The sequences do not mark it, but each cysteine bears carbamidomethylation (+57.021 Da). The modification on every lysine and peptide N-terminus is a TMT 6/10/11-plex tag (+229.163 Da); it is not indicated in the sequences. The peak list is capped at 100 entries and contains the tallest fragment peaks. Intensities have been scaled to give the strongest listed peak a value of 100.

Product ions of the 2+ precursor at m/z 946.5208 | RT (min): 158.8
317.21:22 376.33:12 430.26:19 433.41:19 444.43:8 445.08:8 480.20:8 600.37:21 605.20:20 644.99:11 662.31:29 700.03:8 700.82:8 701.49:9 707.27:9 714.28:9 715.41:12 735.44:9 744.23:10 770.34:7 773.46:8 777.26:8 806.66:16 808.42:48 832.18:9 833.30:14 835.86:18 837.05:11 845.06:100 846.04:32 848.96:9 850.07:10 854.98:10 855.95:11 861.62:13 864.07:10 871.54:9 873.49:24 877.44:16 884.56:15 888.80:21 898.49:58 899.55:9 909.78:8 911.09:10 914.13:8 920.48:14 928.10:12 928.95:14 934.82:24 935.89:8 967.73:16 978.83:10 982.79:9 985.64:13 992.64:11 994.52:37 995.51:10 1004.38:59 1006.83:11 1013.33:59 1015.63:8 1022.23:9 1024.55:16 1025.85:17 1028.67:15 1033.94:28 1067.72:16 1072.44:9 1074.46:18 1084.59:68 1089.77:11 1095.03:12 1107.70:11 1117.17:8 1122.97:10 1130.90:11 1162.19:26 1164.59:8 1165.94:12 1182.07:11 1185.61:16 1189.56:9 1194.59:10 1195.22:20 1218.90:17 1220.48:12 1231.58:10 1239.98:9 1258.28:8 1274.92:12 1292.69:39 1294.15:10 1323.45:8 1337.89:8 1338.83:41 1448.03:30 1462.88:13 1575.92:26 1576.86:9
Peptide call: SIGIGQISVTDFQLGQ
Chance of being right: 99%
Chemical formula: C81[13C]4H139N20[15N]O27
Calculated mass: 1891.0254 Da
Bond coverage: 7 of 15
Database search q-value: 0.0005
Source protein: THO complex subunit 3 (PAPYR_6335, A0ABQ8UFN9)
Protein positions: 329-344
Organism: Paratrimastix pyriformis
Neutral mass: 1891.027 Da
Residues whose order the peaks leave open: S1-I2, G3-I4, G5-Q6, D11-Q16
Assignments: 1084.59: b9 | 898.49: b7 | 808.42: y7 | 1292.69: y12 | 994.52: y9 | 1575.92: b13 or y15 | 317.21: y3 or b1 | 600.37: b4 | 430.26: b2 | 1462.88: y14 | 985.64: b8 | 1107.70: y10 | 995.51: y9 iso1 | 899.55: b7 iso1 | 707.27: y6

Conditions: Species: Paratrimastix pyriformis. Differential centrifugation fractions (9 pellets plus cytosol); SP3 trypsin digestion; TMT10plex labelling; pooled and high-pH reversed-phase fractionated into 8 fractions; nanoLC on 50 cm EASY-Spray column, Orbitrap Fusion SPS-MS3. Experimental condition: material: cells; tmt channels: differential centrifugation subcellular fractions (LOPIT). Proteins were subjected to digestion with trypsin. How were the spectra acquired? On Orbitrap Fusion, using CID. Expect fragment mass errors of up to 0.5 m/z.